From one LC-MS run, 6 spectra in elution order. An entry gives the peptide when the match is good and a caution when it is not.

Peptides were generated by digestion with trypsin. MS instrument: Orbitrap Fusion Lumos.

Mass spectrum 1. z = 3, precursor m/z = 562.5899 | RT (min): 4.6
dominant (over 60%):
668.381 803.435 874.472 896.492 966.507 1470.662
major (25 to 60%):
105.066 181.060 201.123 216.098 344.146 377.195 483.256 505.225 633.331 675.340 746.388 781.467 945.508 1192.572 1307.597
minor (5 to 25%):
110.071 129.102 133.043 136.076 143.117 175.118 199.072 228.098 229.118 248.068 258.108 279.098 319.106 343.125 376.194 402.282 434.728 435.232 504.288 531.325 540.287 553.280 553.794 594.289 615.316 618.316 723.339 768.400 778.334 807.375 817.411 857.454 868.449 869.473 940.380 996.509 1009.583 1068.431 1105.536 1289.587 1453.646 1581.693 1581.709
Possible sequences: no confident match

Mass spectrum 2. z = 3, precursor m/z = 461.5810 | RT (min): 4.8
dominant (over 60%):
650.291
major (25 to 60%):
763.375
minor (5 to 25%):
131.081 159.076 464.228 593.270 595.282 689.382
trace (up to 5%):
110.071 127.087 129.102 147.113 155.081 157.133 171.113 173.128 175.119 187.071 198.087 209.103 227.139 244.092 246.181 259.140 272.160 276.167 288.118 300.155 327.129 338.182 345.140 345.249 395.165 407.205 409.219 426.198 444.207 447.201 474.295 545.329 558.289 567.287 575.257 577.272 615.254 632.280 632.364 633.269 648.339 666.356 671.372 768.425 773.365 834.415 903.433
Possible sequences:
* TVHAGEVGSAEVVK 0.90
Calculated monoisotopic mass: 1381.7201 Da | Mass error: +0.7 ppm | Order not fixed by the main ion series: T1-H3, G5-E6
Fragment ions:
- y1+, 147.11
- y2+, 246.18
- y3+, 345.25
- y3++, 173.13
- y4+, 474.30
- y5+, 545.33
- y6+, 632.36
- y7+, 689.38
- b3+, 338.18
- b4+, 409.22
- b6+, 595.28
- y1-H2O+, 129.10
- y7-H2O+, 671.37
- b6-H2O+, 577.27
- a6+, 567.29
- Imm-H, 110.07

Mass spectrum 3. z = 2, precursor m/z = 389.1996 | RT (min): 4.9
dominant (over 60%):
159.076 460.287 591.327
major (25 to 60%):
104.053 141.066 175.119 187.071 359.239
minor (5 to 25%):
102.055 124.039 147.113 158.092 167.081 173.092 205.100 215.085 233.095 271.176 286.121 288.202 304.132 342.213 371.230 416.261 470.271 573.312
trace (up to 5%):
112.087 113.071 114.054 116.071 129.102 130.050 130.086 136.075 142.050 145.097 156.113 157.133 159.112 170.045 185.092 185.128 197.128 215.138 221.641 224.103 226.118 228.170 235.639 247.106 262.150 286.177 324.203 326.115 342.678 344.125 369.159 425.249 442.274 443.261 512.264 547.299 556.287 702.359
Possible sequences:
* GEMTALR 0.98
Calculated monoisotopic mass: 776.3851 Da | Mass error: -0.5 ppm | Order not fixed by the main ion series: G1-E2
Fragment ions:
- y1+, 175.12
- y2+, 288.20
- y3+, 359.24
- y4+, 460.29
- y5+, 591.33
- b2+, 187.07
- y1-NH3+, 158.09
- y2-NH3+, 271.18
- y3-NH3+, 342.21
- y4-H2O+, 442.27
- y4-NH3+, 443.26
- y4-H2O++, 221.64
- y5-H2O+, 573.31
- y6-H2O+, 702.36
- a2+, 159.08
- internal-TA-CO, 145.10
- internal-AL-CO, 157.13
- internal-TA, 173.09
- internal-AL, 185.13
- internal-MT-CO, 205.10
- internal-MT-H2O, 215.09
- internal-MT, 233.10
- internal-MTA-H2O, 286.12
- internal-TAL, 286.18
- internal-MTA, 304.13
- Imm-E, 102.06
- Imm-M, 104.05
- Imm-R-NH3, 112.09

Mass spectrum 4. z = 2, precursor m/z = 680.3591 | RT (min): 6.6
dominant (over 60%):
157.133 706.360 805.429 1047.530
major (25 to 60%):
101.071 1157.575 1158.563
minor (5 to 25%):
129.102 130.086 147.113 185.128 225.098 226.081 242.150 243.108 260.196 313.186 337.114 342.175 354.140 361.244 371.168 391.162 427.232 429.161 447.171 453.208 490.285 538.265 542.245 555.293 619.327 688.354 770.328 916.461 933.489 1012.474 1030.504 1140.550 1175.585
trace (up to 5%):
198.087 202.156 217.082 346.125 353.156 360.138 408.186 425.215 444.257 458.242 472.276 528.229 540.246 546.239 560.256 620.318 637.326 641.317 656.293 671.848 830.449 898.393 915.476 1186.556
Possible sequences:
* ALQNQVSEETIK 0.99
Calculated monoisotopic mass: 1358.7042 Da | Mass error: -0.4 ppm | Order not fixed by the main ion series: A1-L2
Fragment ions:
- y1+, 147.11
- y2+, 260.20
- y3+, 361.24
- y4+, 490.29
- y5+, 619.33
- y6+, 706.36
- y7+, 805.43
- y8+, 933.49
- y9+, 1047.53
- y10+, 1175.59
- b2+, 185.13
- b3+, 313.19
- b4+, 427.23
- b5+, 555.29
- y1-H2O+, 129.10
- y1-NH3+, 130.09
- y4-H2O+, 472.28
- y6-H2O+, 688.35
- y8-H2O+, 915.48
- y8-NH3+, 916.46
- y8-H2O++, 458.24
- y9-NH3+, 1030.50
- y10-H2O+, 1157.58
- y10-NH3+, 1158.56
- b5-NH3+, 538.27
- b6-NH3+, 637.33
- a2+, 157.13
- p-NH3++, 671.85
- internal-SE, 217.08
- internal-LQ, 242.15
- internal-QN, 243.11
- internal-NQV, 342.18
- internal-SEE, 346.13
- internal-EET, 360.14
- internal-QNQ, 371.17
- internal-SEET, 447.17
- Imm-Q, 101.07

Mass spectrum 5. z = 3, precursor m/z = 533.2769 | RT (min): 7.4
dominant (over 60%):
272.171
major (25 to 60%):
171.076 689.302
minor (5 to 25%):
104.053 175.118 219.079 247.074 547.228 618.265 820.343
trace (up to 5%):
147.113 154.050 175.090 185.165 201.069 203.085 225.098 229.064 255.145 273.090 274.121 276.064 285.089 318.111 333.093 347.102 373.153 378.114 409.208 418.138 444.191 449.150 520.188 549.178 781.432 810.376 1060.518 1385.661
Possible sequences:
* IVSHTHLGVNMFDK 0.90
Calculated monoisotopic mass: 1596.8082 Da | Mass error: +0.4 ppm | Order not fixed by the main ion series: I1-V2, S3-T5, H6-L7, G8-M11, F12-D13
Fragment ions:
- y1+, 147.11
- y3+, 409.21
- y7+, 810.38
- y9+, 1060.52
- y12+, 1385.66
- a2+, 185.17
- Imm-M, 104.05

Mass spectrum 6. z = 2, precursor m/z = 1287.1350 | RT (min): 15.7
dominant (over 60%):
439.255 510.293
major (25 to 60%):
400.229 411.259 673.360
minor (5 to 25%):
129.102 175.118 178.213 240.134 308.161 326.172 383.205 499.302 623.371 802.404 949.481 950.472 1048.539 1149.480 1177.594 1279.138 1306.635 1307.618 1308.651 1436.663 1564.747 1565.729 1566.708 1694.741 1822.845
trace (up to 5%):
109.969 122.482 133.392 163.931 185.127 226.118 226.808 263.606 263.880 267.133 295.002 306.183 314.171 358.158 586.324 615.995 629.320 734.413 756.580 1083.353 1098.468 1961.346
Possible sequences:
* [-17.0265]-QTLLALEKEEEEEVFESSVPQR 0.99
Calculated monoisotopic mass: 2572.2544 Da | Mass error: +0.4 ppm | Order not fixed by the main ion series: Q1-L3, E7-E11, P20-Q21
Fragment ions:
- y1+, 175.12
- y3+, 400.23
- y4+, 499.30
- y5+, 586.32
- y6+, 673.36
- y7+, 802.40
- y8+, 949.48
- y9+, 1048.54
- y10+, 1177.59
- y11+, 1306.64
- b3+, 326.17
- b4+, 439.26
- b5+, 510.29
- b6+, 623.37
- y3-NH3+, 383.21
- b3-H2O+, 308.16
- b7-H2O+, 734.41
- a4+, 411.26
- internal-LA, 185.13
- internal-PQ, 226.12
- internal-ALE, 314.17
- internal-EEV, 358.16